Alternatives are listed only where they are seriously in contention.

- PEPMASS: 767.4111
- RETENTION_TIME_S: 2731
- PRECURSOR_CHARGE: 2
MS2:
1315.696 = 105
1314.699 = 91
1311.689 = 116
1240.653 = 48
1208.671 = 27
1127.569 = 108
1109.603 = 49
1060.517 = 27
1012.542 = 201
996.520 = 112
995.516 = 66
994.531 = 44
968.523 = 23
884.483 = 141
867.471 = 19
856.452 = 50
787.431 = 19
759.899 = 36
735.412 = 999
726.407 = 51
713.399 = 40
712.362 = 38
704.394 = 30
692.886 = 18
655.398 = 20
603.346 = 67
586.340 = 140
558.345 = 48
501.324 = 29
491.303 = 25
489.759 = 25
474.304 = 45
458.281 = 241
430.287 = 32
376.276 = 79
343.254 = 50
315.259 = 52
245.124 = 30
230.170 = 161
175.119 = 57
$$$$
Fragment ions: 175.119 -> y1 +R | 474.304 -> y4 +IVS | 603.346 -> y5 +E | 704.394 -> y6 +T | 343.254 -> b1 +[TMT6plex]-L | 458.281 -> b2 +D | 586.340 -> b3 +Q | 1060.517 -> b7 | 245.124 -> y2-NH3 | 787.431 -> y7-CH4SO | 884.483 -> y8-CH4SO | 1012.542 -> y9-CH4SO | 1127.569 -> y10-CH4SO | 867.471 -> b6-CH4SO | 996.520 -> b7-CH4SO | 1109.603 -> b8-CH4SO | 1208.671 -> b9-CH4SO | 315.259 -> a1 | 430.287 -> a2 | 558.345 -> a3 | 735.412 -> parent-CH4SO++ | 230.170 -> intact tag
Sequence: [TMT6plex]-LDQPM[Oxidation]TEIVSR (99%)
Modified residues: a TMT 6/10/11-plex tag on the N-terminus and oxidation on M5
Calculated monoisotopic mass: 1532.8071 Da
Precursor error: +0.3 ppm
Cleavages seen: 7 of 10
Species: Mus musculus
Observed mass: 1532.808 Da
Stretches of unproven order: P4-M5, I8-S10

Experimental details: Sample: Mus musculus. Protein digestion was performed with trypsin. The mass spectrometer used was Orbitrap Fusion Lumos, with HCD as the fragmentation method.